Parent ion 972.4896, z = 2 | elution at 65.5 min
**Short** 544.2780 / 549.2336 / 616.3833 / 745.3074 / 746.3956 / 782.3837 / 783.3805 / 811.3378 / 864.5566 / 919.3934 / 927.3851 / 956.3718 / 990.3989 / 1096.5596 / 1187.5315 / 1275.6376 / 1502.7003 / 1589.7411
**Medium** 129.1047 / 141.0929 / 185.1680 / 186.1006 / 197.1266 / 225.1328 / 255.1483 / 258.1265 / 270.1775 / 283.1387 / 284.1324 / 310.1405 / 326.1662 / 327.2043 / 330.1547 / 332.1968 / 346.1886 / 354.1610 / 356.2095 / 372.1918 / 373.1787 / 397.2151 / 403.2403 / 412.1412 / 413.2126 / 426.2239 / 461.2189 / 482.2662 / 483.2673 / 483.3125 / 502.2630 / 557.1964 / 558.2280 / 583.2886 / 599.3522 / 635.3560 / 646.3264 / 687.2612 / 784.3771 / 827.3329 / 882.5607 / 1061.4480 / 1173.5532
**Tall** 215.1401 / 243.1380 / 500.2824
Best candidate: ELLVSTQGSDEWVPAGGAK
How sure: 0.90
Lower-ranked matches: nothing close
Mods: none
Monoisotopic mass: 1942.9636 Da
Matched intensity: 39%
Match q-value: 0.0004
Protein match: 3-oxoacyl-(Acyl-carrier-protein) synthase (Cgl2495, Q8NMS0)
Protein positions: 628-646
Measured neutral mass: 1942.965 Da
Residues the ladder does not order: E1-L2, L3-Q7, G8-W12, P14-A15, G16-K19
Peak annotations:
m/z 215.1401: a2+
m/z 243.1380: b2+
m/z 283.1387: int. PAGG
m/z 332.1968: y4+
m/z 500.2824: y6+
m/z 599.3522: y7+
m/z 1173.5532: y12+

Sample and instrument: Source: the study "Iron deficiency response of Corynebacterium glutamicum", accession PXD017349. Derived from Corynebacterium glutamicum ATCC 13032. Experimental condition: strain: ATCC 13032; genotype: wild type; material: cells; medium: glucose minimal medium; time: late exponential phase; treatment: regular iron; dose: 36 µM iron. Digestion enzyme: trypsin. For these measurements the instrument was TripleTOF 6600.